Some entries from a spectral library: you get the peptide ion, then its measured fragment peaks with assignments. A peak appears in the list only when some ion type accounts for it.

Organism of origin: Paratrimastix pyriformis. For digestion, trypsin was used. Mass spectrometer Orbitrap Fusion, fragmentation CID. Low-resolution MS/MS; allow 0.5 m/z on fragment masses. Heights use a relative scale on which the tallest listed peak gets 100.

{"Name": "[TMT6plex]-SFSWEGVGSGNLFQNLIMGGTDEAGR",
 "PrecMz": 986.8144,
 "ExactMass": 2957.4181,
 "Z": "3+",
 "ms2": [
  {"mz": 547.27, "intensity": 10, "annotation": "y(5)"},
  {"mz": 648.28, "intensity": 8, "annotation": "y(6)"},
  {"mz": 705.29, "intensity": 26, "annotation": "y(7)"},
  {"mz": 706.29, "intensity": 11, "annotation": "y(7) isotope"},
  {"mz": 725.80, "intensity": 31, "annotation": "b(12)++"},
  {"mz": 744.27, "intensity": 8, "annotation": "y(8)-H2O"},
  {"mz": 762.26, "intensity": 60, "annotation": "y(8)"},
  {"mz": 763.17, "intensity": 26, "annotation": "y(8) isotope"},
  {"mz": 866.27, "intensity": 18, "annotation": "b(5)"},
  {"mz": 867.39, "intensity": 9, "annotation": "b(5) isotope"},
  {"mz": 875.34, "intensity": 10, "annotation": "y(9)-H2O"},
  {"mz": 893.34, "intensity": 72, "annotation": "y(9)"},
  {"mz": 894.46, "intensity": 39, "annotation": "y(9) isotope"},
  {"mz": 897.20, "intensity": 6, "annotation": "y(17)++"},
  {"mz": 920.83, "intensity": 10, "annotation": "b(15)++"},
  {"mz": 977.28, "intensity": 100, "annotation": "b(16)++"},
  {"mz": 1006.57, "intensity": 39, "annotation": "y(10)"},
  {"mz": 1022.43, "intensity": 31, "annotation": "b(7)"},
  {"mz": 1033.35, "intensity": 15, "annotation": "b(17)++"},
  {"mz": 1046.98, "intensity": 7, "annotation": "y(21)++"},
  {"mz": 1099.36, "intensity": 22, "annotation": "b(18)++"},
  {"mz": 1119.33, "intensity": 12, "annotation": "y(11)"},
  {"mz": 1120.49, "intensity": 10, "annotation": "y(11) isotope"},
  {"mz": 1127.50, "intensity": 12, "annotation": "b(19)++"},
  {"mz": 1166.35, "intensity": 7, "annotation": "b(9)"},
  {"mz": 1233.70, "intensity": 19, "annotation": "y(12)"},
  {"mz": 1361.73, "intensity": 13, "annotation": "y(13)"},
  {"mz": 1364.64, "intensity": 16, "annotation": "b(24)++"},
  {"mz": 1597.94, "intensity": 8, "annotation": "b(13)"},
  {"mz": 1598.87, "intensity": 6, "annotation": "b(13) isotope"}
]}
Confidence: 99%

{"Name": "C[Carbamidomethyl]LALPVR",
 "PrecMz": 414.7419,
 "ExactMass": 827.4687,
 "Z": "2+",
 "ms2": [
  {"mz": 175.19, "intensity": 2, "annotation": "y(1)"},
  {"mz": 246.16, "intensity": 46, "annotation": "a(2)"},
  {"mz": 274.22, "intensity": 34, "annotation": "y(2)"},
  {"mz": 328.15, "intensity": 3, "annotation": "b(3)-NH3"},
  {"mz": 345.22, "intensity": 31, "annotation": "b(3)"},
  {"mz": 371.28, "intensity": 41, "annotation": "y(3)"},
  {"mz": 405.80, "intensity": 56, "annotation": "precursor-H2O++"},
  {"mz": 430.27, "intensity": 3, "annotation": "a(4)"},
  {"mz": 458.26, "intensity": 12, "annotation": "b(4)"},
  {"mz": 484.31, "intensity": 26, "annotation": "y(4)"},
  {"mz": 485.35, "intensity": 1, "annotation": "y(4) isotope"},
  {"mz": 555.35, "intensity": 100, "annotation": "y(5)"}
]}
Confidence: 99%

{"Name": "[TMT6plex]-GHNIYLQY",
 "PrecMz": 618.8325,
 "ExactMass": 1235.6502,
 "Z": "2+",
 "ms2": [
  {"mz": 292.13, "intensity": 11, "annotation": "y(2)-H2O"},
  {"mz": 310.20, "intensity": 8, "annotation": "y(2)"},
  {"mz": 326.22, "intensity": 6, "annotation": "b(4)++"},
  {"mz": 405.30, "intensity": 4, "annotation": "y(3)-H2O"},
  {"mz": 407.76, "intensity": 21, "annotation": "b(5)++"},
  {"mz": 423.21, "intensity": 4, "annotation": "y(3)"},
  {"mz": 464.22, "intensity": 23, "annotation": "b(6)++"},
  {"mz": 528.34, "intensity": 100, "annotation": "b(7)++"},
  {"mz": 538.29, "intensity": 2, "annotation": "b(3)"},
  {"mz": 586.20, "intensity": 7, "annotation": "y(4)"},
  {"mz": 610.15, "intensity": 17, "annotation": "precursor-H2O++"},
  {"mz": 651.36, "intensity": 21, "annotation": "b(4)"},
  {"mz": 652.37, "intensity": 1, "annotation": "b(4) isotope"},
  {"mz": 814.45, "intensity": 17, "annotation": "b(5)"},
  {"mz": 927.58, "intensity": 36, "annotation": "b(6)"}
]}
Confidence: 99%

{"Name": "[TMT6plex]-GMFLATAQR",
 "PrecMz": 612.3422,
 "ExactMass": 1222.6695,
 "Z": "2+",
 "ms2": [
  {"mz": 175.07, "intensity": 9, "annotation": "y(1)"},
  {"mz": 286.20, "intensity": 21, "annotation": "y(2)-NH3"},
  {"mz": 287.23, "intensity": 23, "annotation": "b(1)"},
  {"mz": 303.19, "intensity": 7, "annotation": "y(2)"},
  {"mz": 357.17, "intensity": 7, "annotation": "y(3)-NH3"},
  {"mz": 374.28, "intensity": 7, "annotation": "y(3)"},
  {"mz": 390.30, "intensity": 20, "annotation": "a(2)"},
  {"mz": 418.30, "intensity": 39, "annotation": "b(2)"},
  {"mz": 458.31, "intensity": 10, "annotation": "y(4)-NH3"},
  {"mz": 475.26, "intensity": 17, "annotation": "y(4)"},
  {"mz": 529.40, "intensity": 9, "annotation": "y(5)-NH3"},
  {"mz": 537.19, "intensity": 11, "annotation": "a(3)"},
  {"mz": 546.33, "intensity": 34, "annotation": "y(5)"},
  {"mz": 547.20, "intensity": 5, "annotation": "y(5) isotope"},
  {"mz": 565.37, "intensity": 56, "annotation": "b(3)"},
  {"mz": 603.39, "intensity": 100, "annotation": "precursor-H2O++"},
  {"mz": 650.44, "intensity": 12, "annotation": "a(4)"},
  {"mz": 659.33, "intensity": 26, "annotation": "y(6)"},
  {"mz": 678.41, "intensity": 89, "annotation": "b(4)"},
  {"mz": 721.41, "intensity": 6, "annotation": "a(5)"},
  {"mz": 749.36, "intensity": 93, "annotation": "b(5)"},
  {"mz": 750.44, "intensity": 8, "annotation": "b(5) isotope"},
  {"mz": 806.38, "intensity": 63, "annotation": "y(7)"},
  {"mz": 807.46, "intensity": 6, "annotation": "y(7) isotope"},
  {"mz": 822.52, "intensity": 8, "annotation": "a(6)"},
  {"mz": 850.45, "intensity": 78, "annotation": "b(6)"},
  {"mz": 903.58, "intensity": 27, "annotation": "b(7)-H2O"},
  {"mz": 921.59, "intensity": 54, "annotation": "b(7)"},
  {"mz": 937.55, "intensity": 22, "annotation": "y(8)"},
  {"mz": 1021.63, "intensity": 9, "annotation": "a(8)"}
]}
Confidence: 99%